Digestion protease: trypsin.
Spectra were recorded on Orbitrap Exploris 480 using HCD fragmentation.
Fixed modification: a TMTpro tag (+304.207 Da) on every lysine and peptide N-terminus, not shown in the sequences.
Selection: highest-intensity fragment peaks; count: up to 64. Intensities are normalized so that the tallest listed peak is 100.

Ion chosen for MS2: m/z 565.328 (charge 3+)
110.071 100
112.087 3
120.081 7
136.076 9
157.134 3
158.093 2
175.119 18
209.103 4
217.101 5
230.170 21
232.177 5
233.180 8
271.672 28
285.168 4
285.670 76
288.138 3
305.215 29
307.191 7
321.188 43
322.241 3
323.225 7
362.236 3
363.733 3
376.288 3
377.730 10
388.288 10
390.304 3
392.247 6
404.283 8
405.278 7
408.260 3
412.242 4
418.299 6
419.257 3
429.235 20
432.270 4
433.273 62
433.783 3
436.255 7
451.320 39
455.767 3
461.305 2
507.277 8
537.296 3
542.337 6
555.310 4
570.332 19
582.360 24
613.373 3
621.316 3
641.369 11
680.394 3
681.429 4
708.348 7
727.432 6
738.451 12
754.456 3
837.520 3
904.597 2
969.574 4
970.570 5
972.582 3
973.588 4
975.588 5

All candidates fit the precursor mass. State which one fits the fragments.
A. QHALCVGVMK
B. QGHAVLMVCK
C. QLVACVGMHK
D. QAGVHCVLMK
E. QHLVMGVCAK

A = QHALCVGVMK. Matched b and y ions stand at 14 for A, 3 for B, 2 for C, 3 for D and 4 for E.

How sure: very high
Explained peaks: 110.071 immonium H, 209.103 internal-HA, 217.101 internal-LC, 285.670 b(2)++, 288.138 internal-ALC, 305.215 cleaved tag, 321.188 b(3)++, 377.730 b(4)++, 405.278 a(1)+, 429.235 b(5)++, 433.273 b(1)+, 451.320 y(1)+, 507.277 b(7)++, 542.337 a(2)+, 570.332 b(2)+, 582.360 y(2)+, 613.373 a(3)+, 641.369 b(3)+, 681.429 y(3)+, 738.451 y(4)+, 754.456 b(4)+, 837.520 y(5)+